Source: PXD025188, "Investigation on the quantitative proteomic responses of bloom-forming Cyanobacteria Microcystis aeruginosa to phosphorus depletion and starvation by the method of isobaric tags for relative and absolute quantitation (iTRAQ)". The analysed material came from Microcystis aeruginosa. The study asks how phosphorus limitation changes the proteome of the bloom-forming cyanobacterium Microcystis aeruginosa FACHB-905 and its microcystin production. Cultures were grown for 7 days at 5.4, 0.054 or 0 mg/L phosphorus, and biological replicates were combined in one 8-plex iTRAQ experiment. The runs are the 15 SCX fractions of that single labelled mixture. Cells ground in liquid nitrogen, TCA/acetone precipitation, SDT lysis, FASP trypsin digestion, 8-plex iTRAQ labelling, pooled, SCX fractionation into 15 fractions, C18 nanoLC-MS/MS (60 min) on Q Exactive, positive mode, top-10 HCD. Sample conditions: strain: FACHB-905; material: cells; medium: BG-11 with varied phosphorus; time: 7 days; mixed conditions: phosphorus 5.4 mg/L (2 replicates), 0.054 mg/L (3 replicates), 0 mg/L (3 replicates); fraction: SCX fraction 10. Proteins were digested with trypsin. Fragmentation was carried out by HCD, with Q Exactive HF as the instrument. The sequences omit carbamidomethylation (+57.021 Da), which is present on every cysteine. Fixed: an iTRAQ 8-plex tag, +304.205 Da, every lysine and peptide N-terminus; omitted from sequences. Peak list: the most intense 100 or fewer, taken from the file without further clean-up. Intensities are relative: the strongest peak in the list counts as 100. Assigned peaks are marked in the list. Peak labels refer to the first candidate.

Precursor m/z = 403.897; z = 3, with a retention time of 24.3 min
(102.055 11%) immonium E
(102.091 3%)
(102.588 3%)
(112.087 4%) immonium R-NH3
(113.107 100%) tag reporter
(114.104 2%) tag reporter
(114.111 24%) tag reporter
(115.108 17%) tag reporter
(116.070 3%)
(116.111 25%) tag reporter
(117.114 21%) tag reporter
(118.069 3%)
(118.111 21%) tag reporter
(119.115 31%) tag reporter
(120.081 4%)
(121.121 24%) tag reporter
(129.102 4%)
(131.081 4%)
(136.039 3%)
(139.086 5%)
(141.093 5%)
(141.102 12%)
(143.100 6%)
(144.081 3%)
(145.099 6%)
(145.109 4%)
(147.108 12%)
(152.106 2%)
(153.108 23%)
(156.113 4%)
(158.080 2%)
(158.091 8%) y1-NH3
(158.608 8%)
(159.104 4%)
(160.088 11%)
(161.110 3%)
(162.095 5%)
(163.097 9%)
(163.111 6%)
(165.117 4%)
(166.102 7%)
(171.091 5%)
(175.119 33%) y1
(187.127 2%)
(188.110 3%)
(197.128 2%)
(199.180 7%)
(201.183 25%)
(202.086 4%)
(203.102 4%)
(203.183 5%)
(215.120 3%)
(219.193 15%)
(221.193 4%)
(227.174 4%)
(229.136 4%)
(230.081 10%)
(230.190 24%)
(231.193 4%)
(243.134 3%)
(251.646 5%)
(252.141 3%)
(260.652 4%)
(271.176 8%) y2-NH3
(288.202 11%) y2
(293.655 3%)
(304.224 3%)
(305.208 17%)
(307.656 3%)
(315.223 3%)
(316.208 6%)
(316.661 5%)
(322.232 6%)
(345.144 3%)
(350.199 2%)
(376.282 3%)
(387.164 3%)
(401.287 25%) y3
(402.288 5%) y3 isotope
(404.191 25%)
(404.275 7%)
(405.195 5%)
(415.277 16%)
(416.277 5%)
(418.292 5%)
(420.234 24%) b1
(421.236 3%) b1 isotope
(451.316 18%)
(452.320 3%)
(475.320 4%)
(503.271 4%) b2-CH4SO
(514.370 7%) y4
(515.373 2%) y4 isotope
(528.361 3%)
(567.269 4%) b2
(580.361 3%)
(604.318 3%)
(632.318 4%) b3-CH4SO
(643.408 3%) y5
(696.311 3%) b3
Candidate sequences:
- DM[+15.9949]EIILR (prob. 0.99)
PTMs: oxidation on M2; Molecular formula: C45[13C]7H92N13[15N]O16S; Calculated monoisotopic mass: 1208.6742 Da; Intensity explained: 48%; Bond coverage: 6 of 6; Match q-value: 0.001; Observed mass: 1208.669 Da; Stretches of unproven order: none